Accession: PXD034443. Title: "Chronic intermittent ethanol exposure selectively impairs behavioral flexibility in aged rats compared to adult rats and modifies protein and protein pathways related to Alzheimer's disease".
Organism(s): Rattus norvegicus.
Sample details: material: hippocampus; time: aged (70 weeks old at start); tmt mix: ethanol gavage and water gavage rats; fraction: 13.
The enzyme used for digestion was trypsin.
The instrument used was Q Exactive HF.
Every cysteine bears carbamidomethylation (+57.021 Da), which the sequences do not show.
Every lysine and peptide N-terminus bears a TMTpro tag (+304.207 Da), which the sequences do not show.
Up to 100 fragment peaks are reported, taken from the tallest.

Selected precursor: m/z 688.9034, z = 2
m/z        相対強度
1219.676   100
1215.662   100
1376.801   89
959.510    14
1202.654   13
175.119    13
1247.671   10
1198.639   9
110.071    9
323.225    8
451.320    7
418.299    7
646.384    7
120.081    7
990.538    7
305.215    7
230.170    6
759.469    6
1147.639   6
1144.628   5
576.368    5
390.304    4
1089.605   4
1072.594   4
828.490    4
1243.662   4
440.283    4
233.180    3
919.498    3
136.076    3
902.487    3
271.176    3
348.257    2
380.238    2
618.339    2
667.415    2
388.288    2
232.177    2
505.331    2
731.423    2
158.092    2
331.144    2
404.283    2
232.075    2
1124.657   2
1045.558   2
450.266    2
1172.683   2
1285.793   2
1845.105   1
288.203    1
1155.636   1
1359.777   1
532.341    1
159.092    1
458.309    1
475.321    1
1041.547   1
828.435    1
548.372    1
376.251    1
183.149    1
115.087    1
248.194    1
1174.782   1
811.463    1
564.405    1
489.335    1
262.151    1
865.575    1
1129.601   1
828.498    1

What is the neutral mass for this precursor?
Multiplying (m/z − 1.00728) by 2 gives a neutral mass of 1375.792 Da.

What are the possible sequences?
LGGNICAVLR
ID confidence: secure

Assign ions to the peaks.
175.119 [y1 +R], 288.203 [y2 +L], 458.309 [y4 +AV], 618.339 [y5 +C], 731.423 [y6 +I], 902.487 [y8 +GN], 959.510 [y9 +G], 418.299 [b1 +L], 475.321 [b2 +G], 532.341 [b3 +G], 646.384 [b4 +N], 759.469 [b5 +I], 919.498 [b6 +C], 990.538 [b7 +A], 1089.605 [b8 +V], 158.092 [y1-17], 271.176 [y2-17], 828.435 [y7-17], 390.304 [a1], 1376.801 [precursor], 305.215 [intact tag]